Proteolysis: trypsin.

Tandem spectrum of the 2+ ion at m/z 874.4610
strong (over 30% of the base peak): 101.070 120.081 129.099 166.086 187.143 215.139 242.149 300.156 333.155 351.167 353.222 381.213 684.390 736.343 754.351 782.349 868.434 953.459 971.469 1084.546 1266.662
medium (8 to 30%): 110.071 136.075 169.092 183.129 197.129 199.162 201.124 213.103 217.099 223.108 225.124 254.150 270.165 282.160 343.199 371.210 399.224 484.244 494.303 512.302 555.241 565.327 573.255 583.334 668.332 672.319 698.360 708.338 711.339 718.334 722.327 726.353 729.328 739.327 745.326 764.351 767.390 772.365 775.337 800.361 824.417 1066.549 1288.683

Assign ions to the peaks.
166.086 -> y1+; 223.108 -> y2+; 351.167 -> y3+; 300.156 -> b3+; 399.224 -> b4+; 512.302 -> b5+; 971.469 -> b10+; 1084.546 -> b11+; 333.155 -> y3-H2O+; 225.124 -> b2-H2O+; 381.213 -> b4-H2O+; 494.303 -> b5-H2O+; 565.327 -> b6-H2O+; 953.459 -> b10-H2O+; 1066.549 -> b11-H2O+; 1266.662 -> b13-H2O+; 215.139 -> a2+; 343.199 -> int(TIQ); 101.070 -> imm. Q; 120.081 -> imm. F

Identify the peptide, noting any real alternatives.
ELGVLADGDTIVTIQGF, 0.99

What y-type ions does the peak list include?
y1, y2 and y3.

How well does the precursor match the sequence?
m/z calculated: 874.4593. Resulting error: +2.0 ppm.

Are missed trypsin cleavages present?
No missed cleavages.

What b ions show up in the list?
b3, b4, b5, b10 and b11.